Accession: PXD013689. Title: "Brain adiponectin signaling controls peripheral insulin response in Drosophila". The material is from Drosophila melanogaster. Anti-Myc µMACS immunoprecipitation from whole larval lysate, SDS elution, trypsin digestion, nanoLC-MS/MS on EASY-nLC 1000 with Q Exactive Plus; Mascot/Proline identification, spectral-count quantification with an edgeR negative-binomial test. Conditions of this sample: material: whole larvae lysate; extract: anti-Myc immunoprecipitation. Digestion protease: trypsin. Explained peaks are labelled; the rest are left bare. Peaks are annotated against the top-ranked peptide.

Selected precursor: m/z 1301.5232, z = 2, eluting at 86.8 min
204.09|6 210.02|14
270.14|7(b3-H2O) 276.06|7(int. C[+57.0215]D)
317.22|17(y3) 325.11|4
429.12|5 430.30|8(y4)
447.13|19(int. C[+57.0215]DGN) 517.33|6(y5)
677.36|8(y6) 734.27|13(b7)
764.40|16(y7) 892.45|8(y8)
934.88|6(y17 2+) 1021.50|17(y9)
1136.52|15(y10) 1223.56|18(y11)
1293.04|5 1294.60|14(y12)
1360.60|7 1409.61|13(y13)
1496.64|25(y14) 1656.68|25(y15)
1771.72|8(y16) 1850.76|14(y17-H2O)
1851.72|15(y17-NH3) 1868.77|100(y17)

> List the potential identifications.
SSIC[+57.0215]DGNPDC[+57.0215]SDASDEQSC[+57.0215]SLGLK (confidence 0.99)

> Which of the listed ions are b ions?
b7.

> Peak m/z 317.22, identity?
The signal at m/z 317.22 corresponds to y3, namely the last 3 residues (GLK), charge 1+.